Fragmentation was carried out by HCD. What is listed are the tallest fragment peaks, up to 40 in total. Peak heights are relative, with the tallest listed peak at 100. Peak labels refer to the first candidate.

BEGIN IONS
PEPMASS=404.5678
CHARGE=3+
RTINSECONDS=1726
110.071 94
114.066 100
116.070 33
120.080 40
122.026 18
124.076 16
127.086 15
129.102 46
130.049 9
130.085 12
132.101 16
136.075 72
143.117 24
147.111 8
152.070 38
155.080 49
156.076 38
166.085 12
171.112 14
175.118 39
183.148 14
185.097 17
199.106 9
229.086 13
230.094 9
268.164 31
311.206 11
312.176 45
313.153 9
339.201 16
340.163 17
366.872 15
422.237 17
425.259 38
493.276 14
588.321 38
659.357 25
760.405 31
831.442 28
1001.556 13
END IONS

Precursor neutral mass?
(m/z − 1.00728) × 3 = 1210.682 Da.

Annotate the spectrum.
immonium H (110.071) | internal PG-CO (127.086) | immonium Y (136.075) | internal GL-CO (143.117) | internal PG (155.080) | internal GL (171.112) | y1 (175.118) | a2 (183.148) | b3 (268.164) | y2 (312.176) | internal PGLA (339.201) | y10^3+ (366.872) | y3 (425.259) | y4 (588.321) | y5 (659.357) | y6 (760.405) | y7 (831.442)

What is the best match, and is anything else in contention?
IPGLATAYIHR
Confidence: almost certain, 99%
Other contenders: nothing close